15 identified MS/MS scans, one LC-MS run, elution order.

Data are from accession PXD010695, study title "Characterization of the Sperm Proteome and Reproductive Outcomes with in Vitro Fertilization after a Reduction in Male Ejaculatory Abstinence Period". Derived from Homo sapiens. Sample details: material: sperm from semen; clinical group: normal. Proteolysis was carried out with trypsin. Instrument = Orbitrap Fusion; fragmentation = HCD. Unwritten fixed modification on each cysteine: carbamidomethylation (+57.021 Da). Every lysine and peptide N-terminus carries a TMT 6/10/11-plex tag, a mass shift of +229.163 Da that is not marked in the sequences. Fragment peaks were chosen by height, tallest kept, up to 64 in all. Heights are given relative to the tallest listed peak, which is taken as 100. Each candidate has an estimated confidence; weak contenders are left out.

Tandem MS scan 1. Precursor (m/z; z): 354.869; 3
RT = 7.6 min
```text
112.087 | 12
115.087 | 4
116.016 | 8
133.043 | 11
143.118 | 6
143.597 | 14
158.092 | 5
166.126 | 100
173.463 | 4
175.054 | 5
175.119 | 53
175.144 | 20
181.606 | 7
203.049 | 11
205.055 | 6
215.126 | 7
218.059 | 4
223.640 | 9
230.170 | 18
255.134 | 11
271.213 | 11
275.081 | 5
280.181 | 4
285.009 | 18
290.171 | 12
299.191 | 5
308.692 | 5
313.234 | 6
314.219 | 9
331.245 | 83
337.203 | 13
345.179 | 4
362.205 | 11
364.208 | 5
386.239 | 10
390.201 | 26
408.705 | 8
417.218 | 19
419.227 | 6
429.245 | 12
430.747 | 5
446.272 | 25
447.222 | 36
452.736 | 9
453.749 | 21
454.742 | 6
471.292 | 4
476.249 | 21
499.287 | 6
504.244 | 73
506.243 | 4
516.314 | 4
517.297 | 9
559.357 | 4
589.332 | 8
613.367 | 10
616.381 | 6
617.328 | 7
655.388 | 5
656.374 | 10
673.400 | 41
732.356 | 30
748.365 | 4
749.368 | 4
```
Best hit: CNLALSR
Match confidence: high
Monoisotopic mass: 1061.5855 Da; Protein: Growth arrest-specific protein 1 (GAS1, P54826)
Fragment ions: 175.119 -> y1; 446.272 -> y4; 223.640 -> y4++; 559.357 -> y5; 280.181 -> y5++; 673.400 -> y6; 337.203 -> y6++; 390.201 -> b1; 504.244 -> b2; 617.328 -> b3; 158.092 -> y1-NH3; 429.245 -> y4-NH3; 215.126 -> y4-NH3++; 655.388 -> y6-H2O; 656.374 -> y6-NH3; 362.205 -> a1; 476.249 -> a2; 589.332 -> a3; 112.087 -> R-NH3 immonium; 133.043 -> C(cam) immonium; 230.170 -> cleaved tag

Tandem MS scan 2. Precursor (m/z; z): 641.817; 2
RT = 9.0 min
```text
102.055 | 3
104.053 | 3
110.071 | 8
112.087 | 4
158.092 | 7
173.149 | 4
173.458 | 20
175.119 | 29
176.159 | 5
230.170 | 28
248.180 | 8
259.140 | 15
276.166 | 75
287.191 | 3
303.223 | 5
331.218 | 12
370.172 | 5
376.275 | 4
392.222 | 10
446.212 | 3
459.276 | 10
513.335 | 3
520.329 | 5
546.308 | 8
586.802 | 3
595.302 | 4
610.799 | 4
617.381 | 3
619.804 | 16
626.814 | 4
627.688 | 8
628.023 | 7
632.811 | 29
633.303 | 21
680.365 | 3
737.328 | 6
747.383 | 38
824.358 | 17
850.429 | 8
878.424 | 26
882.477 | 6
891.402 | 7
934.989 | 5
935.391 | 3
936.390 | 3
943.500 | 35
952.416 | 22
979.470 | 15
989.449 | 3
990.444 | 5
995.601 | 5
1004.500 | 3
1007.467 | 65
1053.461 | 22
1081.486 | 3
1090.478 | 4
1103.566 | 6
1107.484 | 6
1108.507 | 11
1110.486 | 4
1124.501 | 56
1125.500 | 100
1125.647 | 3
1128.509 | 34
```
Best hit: TQSSNMETR
Match confidence: very high
Monoisotopic mass: 1281.6186 Da; Protein: Engulfment and cell motility protein 2 (ELMO2, Q96JJ3)
Fragment ions: 175.119 -> y1; 276.166 -> y2; 737.328 -> y6; 824.358 -> y7; 952.416 -> y8; 331.218 -> b1; 459.276 -> b2; 546.308 -> b3; 747.383 -> b5; 878.424 -> b6; 1007.467 -> b7; 1108.507 -> b8; 158.092 -> y1-NH3; 259.140 -> y2-NH3; 935.391 -> y8-NH3; 989.449 -> b7-H2O; 990.444 -> b7-NH3; 303.223 -> a1; 850.429 -> a6; 979.470 -> a7; 632.811 -> precursor-H2O++; 633.303 -> precursor-NH3++; 102.055 -> E immonium; 104.053 -> M immonium; 112.087 -> R-NH3 immonium; 230.170 -> cleaved tag; 936.390 -> y8-NH3 13C

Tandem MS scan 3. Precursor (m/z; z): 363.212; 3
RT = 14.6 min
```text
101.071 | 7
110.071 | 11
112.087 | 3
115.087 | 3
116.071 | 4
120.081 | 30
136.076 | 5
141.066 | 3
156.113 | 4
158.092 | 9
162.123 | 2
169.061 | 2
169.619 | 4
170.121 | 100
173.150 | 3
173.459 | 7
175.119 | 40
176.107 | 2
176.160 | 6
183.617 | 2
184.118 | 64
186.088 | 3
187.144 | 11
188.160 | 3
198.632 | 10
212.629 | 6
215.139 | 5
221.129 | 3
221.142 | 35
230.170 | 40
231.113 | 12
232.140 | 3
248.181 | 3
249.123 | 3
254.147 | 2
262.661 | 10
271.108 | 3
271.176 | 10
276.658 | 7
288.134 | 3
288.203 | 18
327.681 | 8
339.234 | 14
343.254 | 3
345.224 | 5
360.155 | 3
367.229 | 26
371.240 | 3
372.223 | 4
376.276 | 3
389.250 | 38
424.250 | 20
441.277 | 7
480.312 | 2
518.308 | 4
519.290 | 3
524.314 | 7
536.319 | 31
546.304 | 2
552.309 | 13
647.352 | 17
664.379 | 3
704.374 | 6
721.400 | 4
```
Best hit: HGQFTLR
Match confidence: very high
Monoisotopic mass: 1086.6137 Da; Protein: Signal recognition particle subunit SRP54 (SRP54, P61011)
Fragment ions: 175.119 -> y1; 288.203 -> y2; 389.250 -> y3; 536.319 -> y4; 664.379 -> y5; 721.400 -> y6; 367.229 -> b1; 184.118 -> b1++; 424.250 -> b2; 212.629 -> b2++; 552.309 -> b3; 276.658 -> b3++; 158.092 -> y1-NH3; 271.176 -> y2-NH3; 371.240 -> y3-H2O; 372.223 -> y3-NH3; 518.308 -> y4-H2O; 519.290 -> y4-NH3; 647.352 -> y5-NH3; 704.374 -> y6-NH3; 339.234 -> a1; 524.314 -> a3; 186.088 -> internal-GQ; 187.144 -> internal-TL-CO; 215.139 -> internal-TL; 221.129 -> internal-FT-CO; 231.113 -> internal-FT-H2O; 249.123 -> internal-FT; 101.071 -> Q immonium; 110.071 -> H immonium; 112.087 -> R-NH3 immonium; 120.081 -> F immonium; 230.170 -> cleaved tag

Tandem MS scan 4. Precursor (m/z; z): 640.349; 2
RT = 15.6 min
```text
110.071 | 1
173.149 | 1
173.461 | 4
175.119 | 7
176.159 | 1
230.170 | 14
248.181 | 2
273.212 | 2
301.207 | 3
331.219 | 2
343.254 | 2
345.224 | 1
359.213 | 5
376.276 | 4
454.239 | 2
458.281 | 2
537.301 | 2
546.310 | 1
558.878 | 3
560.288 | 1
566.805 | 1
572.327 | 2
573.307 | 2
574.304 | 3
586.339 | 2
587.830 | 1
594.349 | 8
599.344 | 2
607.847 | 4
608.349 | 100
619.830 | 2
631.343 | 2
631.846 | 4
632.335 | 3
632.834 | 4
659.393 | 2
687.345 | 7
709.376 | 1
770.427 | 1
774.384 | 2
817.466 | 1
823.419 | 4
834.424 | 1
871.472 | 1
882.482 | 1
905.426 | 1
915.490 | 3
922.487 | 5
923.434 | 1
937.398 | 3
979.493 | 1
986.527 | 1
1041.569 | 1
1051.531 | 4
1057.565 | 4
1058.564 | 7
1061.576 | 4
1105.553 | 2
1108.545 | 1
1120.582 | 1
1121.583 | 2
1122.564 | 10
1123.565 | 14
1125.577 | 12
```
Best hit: ASGELM[+15.9949]TVAR
Match confidence: high
Monoisotopic mass: 1278.6805 Da; Protein: Glutamate--cysteine ligase catalytic subunit (GCLC, P48506)
Fragment ions: 175.119 -> y1; 345.224 -> y3; 979.493 -> y9; 301.207 -> b1; 574.304 -> b4; 834.424 -> b6; 915.490 -> y9-CH4SO; 770.427 -> b6-CH4SO; 871.472 -> b7-CH4SO; 273.212 -> a1; 546.310 -> a4; 608.349 -> precursor-CH4SO++; 631.343 -> precursor-H2O++; 230.170 -> cleaved tag

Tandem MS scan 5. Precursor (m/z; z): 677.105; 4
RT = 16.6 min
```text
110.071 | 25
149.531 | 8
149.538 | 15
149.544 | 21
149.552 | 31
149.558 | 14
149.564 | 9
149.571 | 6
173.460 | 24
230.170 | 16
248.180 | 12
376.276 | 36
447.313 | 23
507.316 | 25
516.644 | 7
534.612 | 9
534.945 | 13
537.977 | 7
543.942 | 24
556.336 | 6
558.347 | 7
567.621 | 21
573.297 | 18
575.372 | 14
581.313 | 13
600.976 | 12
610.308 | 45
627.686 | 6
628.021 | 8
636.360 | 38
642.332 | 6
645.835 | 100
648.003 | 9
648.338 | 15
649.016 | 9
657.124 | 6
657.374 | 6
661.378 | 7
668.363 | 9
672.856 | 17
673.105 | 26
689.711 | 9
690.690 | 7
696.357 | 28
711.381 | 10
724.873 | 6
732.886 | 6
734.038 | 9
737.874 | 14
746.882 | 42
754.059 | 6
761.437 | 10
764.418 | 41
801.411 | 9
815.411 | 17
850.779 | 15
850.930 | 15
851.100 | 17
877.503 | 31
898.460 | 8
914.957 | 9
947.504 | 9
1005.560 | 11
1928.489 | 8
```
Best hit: ESNEKDTETHAQLQEMK
Match confidence: very high
Monoisotopic mass: 2704.3946 Da; Protein: Coiled-coil domain-containing protein 136 (CCDC136, Q96JN2)
Fragment ions: 376.276 -> y1; 507.316 -> y2; 636.360 -> y3; 764.418 -> y4; 877.503 -> y5; 1005.560 -> y6; 754.059 -> y15+++; 581.313 -> b6++; 696.357 -> b8++; 746.882 -> b9++; 815.411 -> b10++; 543.942 -> b10+++; 850.930 -> b11++; 567.621 -> b11+++; 914.957 -> b12++; 610.308 -> b12+++; 648.003 -> b13+++; 690.690 -> b14+++; 737.874 -> b9-H2O++; 672.856 -> precursor-NH3++++; 110.071 -> H immonium; 230.170 -> cleaved tag; 648.338 -> b13+++ 13C; 673.105 -> precursor-NH3++++ 13C

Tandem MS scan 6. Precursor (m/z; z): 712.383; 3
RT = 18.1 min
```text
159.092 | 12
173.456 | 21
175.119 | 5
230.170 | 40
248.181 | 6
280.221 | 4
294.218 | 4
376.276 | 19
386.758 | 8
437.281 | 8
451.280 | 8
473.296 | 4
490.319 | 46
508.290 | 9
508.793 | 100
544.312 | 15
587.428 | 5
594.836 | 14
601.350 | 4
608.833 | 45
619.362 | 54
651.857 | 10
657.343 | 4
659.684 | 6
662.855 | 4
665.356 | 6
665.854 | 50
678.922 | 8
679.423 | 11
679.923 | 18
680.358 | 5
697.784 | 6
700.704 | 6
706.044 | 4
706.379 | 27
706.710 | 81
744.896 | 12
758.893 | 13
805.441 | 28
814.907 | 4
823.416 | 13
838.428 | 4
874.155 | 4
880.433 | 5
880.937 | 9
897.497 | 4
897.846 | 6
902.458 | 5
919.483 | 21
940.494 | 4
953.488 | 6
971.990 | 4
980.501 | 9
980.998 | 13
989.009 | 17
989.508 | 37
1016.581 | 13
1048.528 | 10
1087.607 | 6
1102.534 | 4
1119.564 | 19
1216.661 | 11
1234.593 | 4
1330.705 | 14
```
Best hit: KANEDAENWENK
Match confidence: very high
Monoisotopic mass: 2134.1263 Da; Protein: Testis-specific gene 10 protein (TSGA10, Q9BZW7)
Fragment ions: 376.276 -> y1; 490.319 -> y2; 619.362 -> y3; 805.441 -> y4; 919.483 -> y5; 1048.528 -> y6; 1119.564 -> y7; 1234.593 -> y8; 587.428 -> b1; 294.218 -> b1++; 386.758 -> b3++; 451.280 -> b4++; 1016.581 -> b5; 508.793 -> b5++; 1087.607 -> b6; 544.312 -> b6++; 1216.661 -> b7; 608.833 -> b7++; 1330.705 -> b8; 665.854 -> b8++; 758.893 -> b9++; 823.416 -> b10++; 880.433 -> b11++; 473.296 -> y2-NH3; 601.350 -> y3-H2O; 902.458 -> y5-NH3; 1102.534 -> y7-NH3; 657.343 -> b8-NH3++; 814.907 -> b10-NH3++; 706.379 -> precursor-H2O+++; 706.710 -> precursor-NH3+++; 159.092 -> W immonium; 230.170 -> cleaved tag; 880.937 -> b11++ 13C

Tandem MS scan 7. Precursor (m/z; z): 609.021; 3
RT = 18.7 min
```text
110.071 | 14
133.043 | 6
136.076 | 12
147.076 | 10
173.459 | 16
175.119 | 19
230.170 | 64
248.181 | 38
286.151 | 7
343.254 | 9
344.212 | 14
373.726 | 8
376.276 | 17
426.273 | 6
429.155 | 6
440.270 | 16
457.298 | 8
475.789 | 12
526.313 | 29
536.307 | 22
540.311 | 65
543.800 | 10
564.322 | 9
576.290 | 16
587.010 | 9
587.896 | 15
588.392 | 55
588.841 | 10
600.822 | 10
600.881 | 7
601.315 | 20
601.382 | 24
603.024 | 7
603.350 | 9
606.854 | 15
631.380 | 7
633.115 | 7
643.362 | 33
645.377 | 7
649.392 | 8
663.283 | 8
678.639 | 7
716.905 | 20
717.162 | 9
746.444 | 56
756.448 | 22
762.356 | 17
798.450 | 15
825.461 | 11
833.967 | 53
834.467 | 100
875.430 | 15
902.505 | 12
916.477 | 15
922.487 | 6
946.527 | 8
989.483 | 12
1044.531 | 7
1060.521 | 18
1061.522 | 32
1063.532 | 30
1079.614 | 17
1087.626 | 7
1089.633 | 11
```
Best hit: YKEAEPLCK
Match confidence: very high
Monoisotopic mass: 1824.0424 Da
Fragment ions: 376.276 -> y1; 536.307 -> y2; 649.392 -> y3; 746.444 -> y4; 373.726 -> y4++; 946.527 -> y6; 440.270 -> b3++; 475.789 -> b4++; 1079.614 -> b5; 540.311 -> b5++; 588.841 -> b6++; 645.377 -> b7++; 631.380 -> y3-H2O; 603.024 -> precursor-H2O+++; 603.350 -> precursor-NH3+++; 133.043 -> C(cam) immonium; 136.076 -> Y immonium; 230.170 -> cleaved tag
Another precursor seems to contribute: NLGELCQR/2 at m/z 609.83, with 175.119 -> y1; 457.298 -> b2; 576.290 -> y4; 643.362 -> b4; 756.448 -> b5; 762.356 -> y6; 916.477 -> b6; 1044.531 -> b7

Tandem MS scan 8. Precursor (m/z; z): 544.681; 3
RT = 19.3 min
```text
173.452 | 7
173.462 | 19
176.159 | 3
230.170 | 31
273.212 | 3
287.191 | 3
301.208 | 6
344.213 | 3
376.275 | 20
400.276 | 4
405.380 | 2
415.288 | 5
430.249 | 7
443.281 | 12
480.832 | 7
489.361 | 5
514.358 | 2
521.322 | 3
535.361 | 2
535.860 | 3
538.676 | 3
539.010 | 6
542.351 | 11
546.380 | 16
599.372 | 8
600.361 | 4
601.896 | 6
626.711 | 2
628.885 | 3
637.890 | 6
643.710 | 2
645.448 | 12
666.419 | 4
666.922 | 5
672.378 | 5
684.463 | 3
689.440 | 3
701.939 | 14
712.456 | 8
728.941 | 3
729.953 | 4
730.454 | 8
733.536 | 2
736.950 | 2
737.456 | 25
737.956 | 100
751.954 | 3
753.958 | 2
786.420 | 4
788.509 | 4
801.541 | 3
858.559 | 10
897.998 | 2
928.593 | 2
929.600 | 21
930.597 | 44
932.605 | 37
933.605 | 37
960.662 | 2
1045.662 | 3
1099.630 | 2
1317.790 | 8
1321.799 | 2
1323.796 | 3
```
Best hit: AEIENIKK
Match confidence: high
Monoisotopic mass: 1631.0226 Da; Protein: Keratin, type II cytoskeletal 4 (KRT4, P19013)
Fragment ions: 376.275 -> y1; 733.536 -> y2; 960.662 -> y4; 480.832 -> y4++; 601.896 -> y6++; 666.419 -> y7++; 301.208 -> b1; 430.249 -> b2; 672.378 -> b4; 786.420 -> b5; 628.885 -> b7++; 273.212 -> a1; 538.676 -> precursor-H2O+++; 539.010 -> precursor-NH3+++; 230.170 -> cleaved tag; 666.922 -> y7++ 13C
Another precursor seems to contribute: GGVVGIK/2 at m/z 544.37, with 344.213 -> b2; 443.281 -> b3; 489.361 -> y2; 542.351 -> b4; 546.380 -> y3; 599.372 -> b5; 645.448 -> y4; 712.456 -> b6; 801.541 -> y6

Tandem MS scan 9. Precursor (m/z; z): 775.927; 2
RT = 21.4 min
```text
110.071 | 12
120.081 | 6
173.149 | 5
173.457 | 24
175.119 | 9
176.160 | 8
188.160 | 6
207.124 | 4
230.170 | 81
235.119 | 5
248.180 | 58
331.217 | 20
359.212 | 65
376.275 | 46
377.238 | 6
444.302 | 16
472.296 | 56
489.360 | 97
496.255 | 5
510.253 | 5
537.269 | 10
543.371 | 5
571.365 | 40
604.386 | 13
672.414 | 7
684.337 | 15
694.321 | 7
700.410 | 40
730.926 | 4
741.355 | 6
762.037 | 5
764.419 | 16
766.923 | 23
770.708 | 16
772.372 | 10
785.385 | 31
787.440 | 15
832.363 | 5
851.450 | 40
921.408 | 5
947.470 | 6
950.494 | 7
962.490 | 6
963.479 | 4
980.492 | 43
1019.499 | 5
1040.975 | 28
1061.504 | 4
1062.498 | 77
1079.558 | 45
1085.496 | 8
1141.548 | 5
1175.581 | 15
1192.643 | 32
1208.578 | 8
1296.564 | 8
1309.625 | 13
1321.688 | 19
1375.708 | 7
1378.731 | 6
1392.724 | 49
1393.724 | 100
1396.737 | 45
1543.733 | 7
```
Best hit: EIVESCDLK
Match confidence: very high
Monoisotopic mass: 1549.8427 Da; Protein: Protein transport protein Sec31A (SEC31A, O94979)
Fragment ions: 376.275 -> y1; 489.360 -> y2; 604.386 -> y3; 764.419 -> y4; 851.450 -> y5; 980.492 -> y6; 1079.558 -> y7; 1192.643 -> y8; 359.212 -> b1; 472.296 -> b2; 571.365 -> b3; 700.410 -> b4; 787.440 -> b5; 947.470 -> b6; 1062.498 -> b7; 1175.581 -> b8; 962.490 -> y6-H2O; 331.217 -> a1; 444.302 -> a2; 543.371 -> a3; 672.414 -> a4; 766.923 -> precursor-H2O++; 230.170 -> cleaved tag

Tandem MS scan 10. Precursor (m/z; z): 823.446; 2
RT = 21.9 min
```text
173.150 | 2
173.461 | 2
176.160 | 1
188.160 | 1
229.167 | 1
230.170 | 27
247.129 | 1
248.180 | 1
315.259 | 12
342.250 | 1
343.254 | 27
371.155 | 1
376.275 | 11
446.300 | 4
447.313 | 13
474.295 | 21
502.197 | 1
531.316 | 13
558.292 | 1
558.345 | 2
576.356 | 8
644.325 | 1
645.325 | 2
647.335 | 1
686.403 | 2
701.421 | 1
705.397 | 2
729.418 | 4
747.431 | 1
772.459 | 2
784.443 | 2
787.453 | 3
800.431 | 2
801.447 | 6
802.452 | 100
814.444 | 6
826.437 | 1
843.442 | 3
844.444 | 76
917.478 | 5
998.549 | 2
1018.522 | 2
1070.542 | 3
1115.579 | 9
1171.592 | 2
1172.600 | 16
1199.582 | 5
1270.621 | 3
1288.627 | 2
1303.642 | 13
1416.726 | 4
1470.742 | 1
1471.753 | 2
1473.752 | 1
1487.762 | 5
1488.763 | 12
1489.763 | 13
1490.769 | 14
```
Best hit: LMGPTDPEEAK
Match confidence: very high
Monoisotopic mass: 1644.8799 Da; Protein: Thioredoxin domain-containing protein 3 (NME8, Q8N427)
Fragment ions: 376.275 -> y1; 447.313 -> y2; 576.356 -> y3; 705.397 -> y4; 802.452 -> y5; 917.478 -> y6; 1018.522 -> y7; 1115.579 -> y8; 558.292 -> y8++; 1172.600 -> y9; 1303.642 -> y10; 343.254 -> b1; 474.295 -> b2; 531.316 -> b3; 729.418 -> b5; 844.444 -> b6; 1070.542 -> b8; 1199.582 -> b9; 1270.621 -> b10; 558.345 -> y3-H2O; 784.443 -> y5-H2O; 826.437 -> b6-H2O; 315.259 -> a1; 446.300 -> a2; 701.421 -> a5; 1171.592 -> a9; 814.444 -> precursor-H2O++; 371.155 -> internal-GPTD; 230.170 -> cleaved tag

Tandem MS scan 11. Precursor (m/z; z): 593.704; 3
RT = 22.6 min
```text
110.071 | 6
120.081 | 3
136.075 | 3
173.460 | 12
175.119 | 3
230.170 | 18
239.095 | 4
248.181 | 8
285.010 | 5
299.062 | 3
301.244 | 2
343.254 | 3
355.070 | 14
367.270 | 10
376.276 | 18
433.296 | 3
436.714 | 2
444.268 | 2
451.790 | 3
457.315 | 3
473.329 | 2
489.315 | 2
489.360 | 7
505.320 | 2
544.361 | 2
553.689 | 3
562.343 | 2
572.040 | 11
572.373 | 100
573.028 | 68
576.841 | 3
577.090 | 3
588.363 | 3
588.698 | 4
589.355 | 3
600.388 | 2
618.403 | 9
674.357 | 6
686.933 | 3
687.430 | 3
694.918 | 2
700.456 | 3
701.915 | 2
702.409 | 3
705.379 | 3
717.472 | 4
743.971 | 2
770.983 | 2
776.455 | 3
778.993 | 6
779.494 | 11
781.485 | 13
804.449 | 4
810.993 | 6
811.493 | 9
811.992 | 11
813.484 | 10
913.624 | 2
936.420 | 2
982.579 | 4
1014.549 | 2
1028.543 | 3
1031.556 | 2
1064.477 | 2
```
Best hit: LSQM[+15.9949]ILDKK
Match confidence: high
Monoisotopic mass: 1778.0944 Da; Protein: 26S proteasome non-ATPase regulatory subunit 11 (PSMD11, O00231)
Fragment ions: 376.276 -> y1; 367.270 -> y2++; 343.254 -> b1; 705.379 -> b4; 982.579 -> b7-CH4SO; 572.373 -> precursor-CH4SO+++; 230.170 -> cleaved tag
Another precursor seems to contribute: ITDDM[+15.9949]DQVELK/3 at m/z 594.32, with 489.360 -> y2; 618.403 -> y3; 674.357 -> b4; 717.472 -> y4; 936.420 -> b6; 1064.477 -> b7

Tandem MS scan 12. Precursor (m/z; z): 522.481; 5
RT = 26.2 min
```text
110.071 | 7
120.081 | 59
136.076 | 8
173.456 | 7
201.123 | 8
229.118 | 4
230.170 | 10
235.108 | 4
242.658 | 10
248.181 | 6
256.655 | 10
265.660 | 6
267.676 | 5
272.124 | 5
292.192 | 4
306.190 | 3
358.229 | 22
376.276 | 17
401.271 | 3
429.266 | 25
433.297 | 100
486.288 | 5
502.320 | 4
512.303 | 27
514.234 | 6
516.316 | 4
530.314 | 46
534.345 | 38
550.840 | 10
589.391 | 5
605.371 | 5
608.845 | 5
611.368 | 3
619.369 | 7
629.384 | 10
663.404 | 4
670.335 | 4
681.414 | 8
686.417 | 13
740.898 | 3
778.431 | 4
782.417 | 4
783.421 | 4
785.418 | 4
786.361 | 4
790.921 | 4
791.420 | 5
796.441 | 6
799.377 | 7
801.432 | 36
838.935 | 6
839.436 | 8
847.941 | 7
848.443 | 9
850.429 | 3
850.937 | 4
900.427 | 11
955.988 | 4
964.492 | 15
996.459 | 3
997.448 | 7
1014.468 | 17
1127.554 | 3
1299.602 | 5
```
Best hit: QATVGDINTERPGMLDFTGK
Match confidence: very high
Monoisotopic mass: 2607.3732 Da; Protein: Acyl-CoA-binding protein (DBI, P07108)
Fragment ions: 376.276 -> y1; 433.297 -> y2; 534.345 -> y3; 267.676 -> y3++; 681.414 -> y4; 796.441 -> y5; 790.921 -> y12++; 847.941 -> y13++; 358.229 -> b1; 429.266 -> b2; 530.314 -> b3; 629.384 -> b4; 801.432 -> b6; 850.429 -> b14++; 964.492 -> b16++; 663.404 -> y4-H2O; 778.431 -> y5-H2O; 838.935 -> y13-H2O++; 512.303 -> b3-H2O; 611.368 -> b4-H2O; 783.421 -> b6-H2O; 401.271 -> a2; 502.320 -> a3; 201.123 -> internal-TV; 229.118 -> internal-DI; 272.124 -> internal-VGD; 514.234 -> internal-PGMLD; 120.081 -> F immonium; 230.170 -> cleaved tag; 791.420 -> y12++ 13C; 839.436 -> y13-H2O++ 13C; 848.443 -> y13++ 13C; 850.937 -> b14++ 13C

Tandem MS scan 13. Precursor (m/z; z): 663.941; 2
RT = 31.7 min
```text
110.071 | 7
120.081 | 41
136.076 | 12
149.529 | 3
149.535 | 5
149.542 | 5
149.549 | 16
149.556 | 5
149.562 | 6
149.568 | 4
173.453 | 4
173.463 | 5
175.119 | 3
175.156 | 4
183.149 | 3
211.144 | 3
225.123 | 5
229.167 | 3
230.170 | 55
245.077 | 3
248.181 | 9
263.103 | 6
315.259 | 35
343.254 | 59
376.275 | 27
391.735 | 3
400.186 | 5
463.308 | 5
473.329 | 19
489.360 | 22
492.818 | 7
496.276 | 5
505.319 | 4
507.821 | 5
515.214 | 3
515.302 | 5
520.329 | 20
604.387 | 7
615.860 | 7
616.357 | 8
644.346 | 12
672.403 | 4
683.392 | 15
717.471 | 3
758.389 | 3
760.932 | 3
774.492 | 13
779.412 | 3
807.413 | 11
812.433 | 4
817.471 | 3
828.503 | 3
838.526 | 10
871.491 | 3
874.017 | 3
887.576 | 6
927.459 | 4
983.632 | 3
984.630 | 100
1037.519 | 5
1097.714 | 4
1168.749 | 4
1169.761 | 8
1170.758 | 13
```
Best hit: IPLGLDLK
Match confidence: very high
Monoisotopic mass: 1325.8688 Da; Protein: SURP and G-patch domain-containing protein 2 (SUGP2, Q8IX01)
Fragment ions: 376.275 -> y1; 489.360 -> y2; 604.387 -> y3; 717.471 -> y4; 774.492 -> y5; 887.576 -> y6; 984.630 -> y7; 492.818 -> y7++; 343.254 -> b1; 838.526 -> b6; 315.259 -> a1; 183.149 -> internal-PL-CO; 211.144 -> internal-PL; 496.276 -> internal-PLGLD; 230.170 -> cleaved tag

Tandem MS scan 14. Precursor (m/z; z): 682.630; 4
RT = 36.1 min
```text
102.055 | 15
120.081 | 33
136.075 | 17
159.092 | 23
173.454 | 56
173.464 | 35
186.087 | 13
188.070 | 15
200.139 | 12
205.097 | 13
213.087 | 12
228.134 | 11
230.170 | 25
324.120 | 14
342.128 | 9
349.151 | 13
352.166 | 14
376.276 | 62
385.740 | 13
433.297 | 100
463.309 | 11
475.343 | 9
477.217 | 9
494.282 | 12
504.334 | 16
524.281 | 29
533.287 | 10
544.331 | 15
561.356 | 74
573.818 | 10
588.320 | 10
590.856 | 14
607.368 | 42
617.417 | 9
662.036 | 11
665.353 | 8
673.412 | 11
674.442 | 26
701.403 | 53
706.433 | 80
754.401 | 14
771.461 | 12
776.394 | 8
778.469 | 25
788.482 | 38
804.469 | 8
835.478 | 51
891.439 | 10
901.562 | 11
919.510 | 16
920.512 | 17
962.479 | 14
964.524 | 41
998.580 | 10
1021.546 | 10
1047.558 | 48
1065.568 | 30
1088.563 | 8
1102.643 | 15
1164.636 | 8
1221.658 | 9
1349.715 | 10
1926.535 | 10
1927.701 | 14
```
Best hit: TYIVEETVGQYLSNINLQGK
Match confidence: very high
Monoisotopic mass: 2726.4896 Da; Protein: Protein odr-4 homolog (ODR4, Q5SWX8)
Fragment ions: 376.276 -> y1; 433.297 -> y2; 561.356 -> y3; 674.442 -> y4; 788.482 -> y5; 901.562 -> y6; 1102.643 -> y8; 494.282 -> b2; 607.368 -> b3; 706.433 -> b4; 835.478 -> b5; 964.524 -> b6; 1065.568 -> b7; 1164.636 -> b8; 1221.658 -> b9; 1349.715 -> b10; 544.331 -> y3-NH3; 771.461 -> y5-NH3; 998.580 -> y7-NH3; 1047.558 -> b7-H2O; 186.087 -> internal-GQ; 200.139 -> internal-NI-CO; 228.134 -> internal-NI; 349.151 -> internal-GQY; 102.055 -> E immonium; 136.075 -> Y immonium; 230.170 -> cleaved tag

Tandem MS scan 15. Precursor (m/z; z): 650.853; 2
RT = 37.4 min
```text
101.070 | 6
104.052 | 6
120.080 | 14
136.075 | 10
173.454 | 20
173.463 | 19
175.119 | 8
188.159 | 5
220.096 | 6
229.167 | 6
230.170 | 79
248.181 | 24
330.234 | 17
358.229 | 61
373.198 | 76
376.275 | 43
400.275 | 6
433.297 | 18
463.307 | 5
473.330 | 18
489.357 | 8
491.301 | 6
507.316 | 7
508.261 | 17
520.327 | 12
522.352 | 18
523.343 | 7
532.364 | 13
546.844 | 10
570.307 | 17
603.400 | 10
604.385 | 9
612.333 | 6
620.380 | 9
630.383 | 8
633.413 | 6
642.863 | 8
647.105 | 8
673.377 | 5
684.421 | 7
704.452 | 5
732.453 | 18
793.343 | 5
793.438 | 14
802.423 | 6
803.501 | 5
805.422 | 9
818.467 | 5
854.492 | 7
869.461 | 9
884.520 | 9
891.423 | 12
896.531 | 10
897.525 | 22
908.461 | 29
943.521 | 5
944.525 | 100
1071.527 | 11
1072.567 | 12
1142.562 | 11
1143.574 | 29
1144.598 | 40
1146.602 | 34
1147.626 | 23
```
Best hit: YDCLGSK
Match confidence: high
Monoisotopic mass: 1299.6899 Da; Protein: Outer dense fiber protein 1 (ODF1, Q14990)
Fragment ions: 376.275 -> y1; 463.307 -> y2; 520.327 -> y3; 633.413 -> y4; 793.438 -> y5; 908.461 -> y6; 508.261 -> b2; 136.075 -> Y immonium; 230.170 -> cleaved tag
Another precursor seems to contribute: QPDEAVGK/2 at m/z 651.38, with 433.297 -> y2; 532.364 -> y3; 570.307 -> b3; 603.400 -> y4; 869.461 -> b6; 944.525 -> y7